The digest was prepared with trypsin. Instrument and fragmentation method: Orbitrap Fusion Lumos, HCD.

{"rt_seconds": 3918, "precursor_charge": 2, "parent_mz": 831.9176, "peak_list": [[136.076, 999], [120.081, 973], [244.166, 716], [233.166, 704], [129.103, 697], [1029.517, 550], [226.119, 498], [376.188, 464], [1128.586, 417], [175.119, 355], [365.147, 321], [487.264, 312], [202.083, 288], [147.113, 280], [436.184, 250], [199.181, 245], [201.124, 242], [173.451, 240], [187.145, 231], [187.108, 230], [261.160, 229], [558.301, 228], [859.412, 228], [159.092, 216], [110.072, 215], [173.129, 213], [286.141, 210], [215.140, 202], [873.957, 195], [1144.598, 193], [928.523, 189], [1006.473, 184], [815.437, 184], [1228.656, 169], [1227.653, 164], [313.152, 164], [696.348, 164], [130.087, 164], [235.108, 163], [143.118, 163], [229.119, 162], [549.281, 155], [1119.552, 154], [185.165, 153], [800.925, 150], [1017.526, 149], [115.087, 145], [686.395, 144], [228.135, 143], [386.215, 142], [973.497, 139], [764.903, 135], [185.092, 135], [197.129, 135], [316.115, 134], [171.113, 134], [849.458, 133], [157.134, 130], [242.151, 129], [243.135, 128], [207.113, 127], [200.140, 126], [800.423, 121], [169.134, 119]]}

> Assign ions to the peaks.
175.119 -> y1 +R; 386.215 -> y3 +PN; 549.281 -> y4 +Y; 696.348 -> y5 +F; 859.412 -> y6 +Y; 1029.517 -> y8 +GL; 1128.586 -> y9 +V; 1227.653 -> y10 +V; 202.083 -> b2 +SN; 365.147 -> b3 +Y; 436.184 -> b4 +A; 120.081 -> Imm-F; 136.076 -> Imm-Y; 1228.656 -> y10 13C

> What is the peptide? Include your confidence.
SNYAVVGLYFYPNR - almost certain

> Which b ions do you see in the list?
b2, b3 and b4.

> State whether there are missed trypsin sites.
No missed sites.